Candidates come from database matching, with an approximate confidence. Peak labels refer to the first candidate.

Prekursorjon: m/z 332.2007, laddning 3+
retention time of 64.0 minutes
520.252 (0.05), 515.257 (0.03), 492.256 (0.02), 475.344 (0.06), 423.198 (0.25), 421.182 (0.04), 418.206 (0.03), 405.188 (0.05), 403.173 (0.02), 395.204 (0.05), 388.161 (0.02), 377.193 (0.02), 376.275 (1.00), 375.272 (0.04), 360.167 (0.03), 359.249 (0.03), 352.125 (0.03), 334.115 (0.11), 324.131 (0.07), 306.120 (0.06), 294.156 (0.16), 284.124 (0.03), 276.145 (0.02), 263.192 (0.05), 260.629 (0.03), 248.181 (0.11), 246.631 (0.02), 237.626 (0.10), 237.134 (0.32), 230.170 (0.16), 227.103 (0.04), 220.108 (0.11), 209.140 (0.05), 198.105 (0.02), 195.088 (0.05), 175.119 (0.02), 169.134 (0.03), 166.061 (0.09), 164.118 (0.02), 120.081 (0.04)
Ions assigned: 195.088 -> internal HG, 209.140 -> a(2), 227.103 -> internal EP, 230.170 -> intact tag, 237.134 -> b(2), 260.629 -> b(5)++, 276.145 -> b(3)-H2O, 284.124 -> internal GEP, 294.156 -> b(3), 306.120 -> internal HGE-H2O, 324.131 -> internal HGE, 359.249 -> y(1)-NH3, 376.275 -> y(1), 395.204 -> a(4), 405.188 -> b(4)-H2O, 421.182 -> internal HGEP, 423.198 -> b(4), 475.344 -> y(2), 492.256 -> a(5), 520.252 -> b(5)
Sequence: VHGEPVK(+229.16)
Probability correct: 0.98
Mods: a TMT 6/10/11-plex tag on K7
Formula: C42[13C]4H76N11[15N]O12
Mass error: -0.8 ppm
Explained intensity: 73%

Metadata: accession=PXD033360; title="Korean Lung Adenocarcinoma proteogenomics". The sample under study is from Homo sapiens. Recorded for this sample: material: lung tissue; clinical group: never-smoker lung adenocarcinoma without EGFR or ALK alteration; extract: tryptic peptides, high-pH reversed-phase fraction, global proteome; fraction: 14. The protease here was trypsin. The mass spectrometer used was Q Exactive, with HCD as the fragmentation method.